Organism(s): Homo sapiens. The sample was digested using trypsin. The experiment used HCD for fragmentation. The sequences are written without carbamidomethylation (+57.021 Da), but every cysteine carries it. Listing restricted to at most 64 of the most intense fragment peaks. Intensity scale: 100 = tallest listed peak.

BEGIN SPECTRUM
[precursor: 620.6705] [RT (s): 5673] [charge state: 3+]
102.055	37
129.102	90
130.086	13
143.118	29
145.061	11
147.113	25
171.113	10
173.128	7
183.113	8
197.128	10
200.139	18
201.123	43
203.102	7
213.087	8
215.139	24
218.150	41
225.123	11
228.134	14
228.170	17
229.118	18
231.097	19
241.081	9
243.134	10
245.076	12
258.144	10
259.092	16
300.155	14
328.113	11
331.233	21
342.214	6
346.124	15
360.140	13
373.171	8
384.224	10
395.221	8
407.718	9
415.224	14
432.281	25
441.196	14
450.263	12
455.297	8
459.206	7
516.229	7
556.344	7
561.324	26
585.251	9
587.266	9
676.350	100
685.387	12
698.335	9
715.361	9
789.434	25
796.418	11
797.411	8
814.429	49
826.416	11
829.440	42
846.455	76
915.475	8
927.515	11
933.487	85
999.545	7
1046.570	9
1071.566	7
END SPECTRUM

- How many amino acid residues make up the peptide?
  It has 17 residues.

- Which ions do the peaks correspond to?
  147.113 = y1, 218.150 = y2, 331.233 = y3, 432.281 = y4, 561.324 = y5, 676.350 = y6, 789.434 = y7, 395.221 = y7^2, 846.455 = y8, 933.487 = y9, 1046.570 = y10, 228.170 = b2, 342.214 = b3, 455.297 = b4, 556.344 = b5, 685.387 = b6, 814.429 = b7, 407.718 = b7^2, 927.515 = b8, 1071.566 = b10, 129.102 = y1-18, 130.086 = y1-17, 200.139 = y2-18, 201.123 = y2-17, 915.475 = y9-18, 796.418 = b7-18, 143.118 = int GL-28, 145.061 = int SG, 171.113 = int GL, 197.128 = int LT-18, 203.102 = int TE-28, 213.087 = int TE-18, 215.139 = int LT, 225.123 = int EL-18, 228.134 = int NL, 229.118 = int LD, 231.097 = int TE, 241.081 = int EE-18, 243.134 = int EL, 245.076 = int DE, 258.144 = int LSG, 259.092 = int EE, 328.113 = int DET-18, 346.124 = int DET, 360.140 = int TEE, 373.171 = int SGLD, 459.206 = int EELS, 102.055 = immonium E

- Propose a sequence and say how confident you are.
  VKNLTEELSGLDETIAK
Probability: 99%

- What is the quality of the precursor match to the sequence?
  That is an error of +0.5 ppm, since the calculated m/z is 620.6702.

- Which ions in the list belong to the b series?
  b2, b3, b4, b5, b6, b7, b8 and b10.

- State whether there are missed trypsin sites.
  Cleavage did not occur after K2; the total is 1.